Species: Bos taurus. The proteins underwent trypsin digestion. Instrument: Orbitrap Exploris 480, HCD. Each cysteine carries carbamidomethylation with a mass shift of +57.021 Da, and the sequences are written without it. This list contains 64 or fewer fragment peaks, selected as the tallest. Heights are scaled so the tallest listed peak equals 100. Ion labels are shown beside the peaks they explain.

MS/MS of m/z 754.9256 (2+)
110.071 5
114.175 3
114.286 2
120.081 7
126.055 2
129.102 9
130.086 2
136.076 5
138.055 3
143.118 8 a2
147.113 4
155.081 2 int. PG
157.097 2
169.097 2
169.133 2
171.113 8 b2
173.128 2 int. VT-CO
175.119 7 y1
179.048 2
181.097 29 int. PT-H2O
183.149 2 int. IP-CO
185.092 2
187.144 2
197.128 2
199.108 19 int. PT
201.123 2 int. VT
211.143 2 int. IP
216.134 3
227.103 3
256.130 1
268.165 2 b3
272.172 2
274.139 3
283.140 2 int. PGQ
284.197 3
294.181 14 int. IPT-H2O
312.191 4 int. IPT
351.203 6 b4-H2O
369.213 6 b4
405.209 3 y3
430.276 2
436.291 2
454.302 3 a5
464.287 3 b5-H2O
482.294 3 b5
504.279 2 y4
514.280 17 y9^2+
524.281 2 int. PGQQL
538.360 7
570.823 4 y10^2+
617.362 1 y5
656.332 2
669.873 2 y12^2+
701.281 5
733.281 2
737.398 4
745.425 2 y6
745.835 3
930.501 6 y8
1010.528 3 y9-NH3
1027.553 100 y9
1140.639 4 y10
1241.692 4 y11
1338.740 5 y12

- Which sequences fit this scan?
  1. GIPTIPGQQLVTER, 99%

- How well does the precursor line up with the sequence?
  Theoretical m/z 754.9252; mass error +0.5 ppm.

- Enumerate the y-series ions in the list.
  y1, y3, y4, y5, y6, y8, y9, y10, y11 and y12.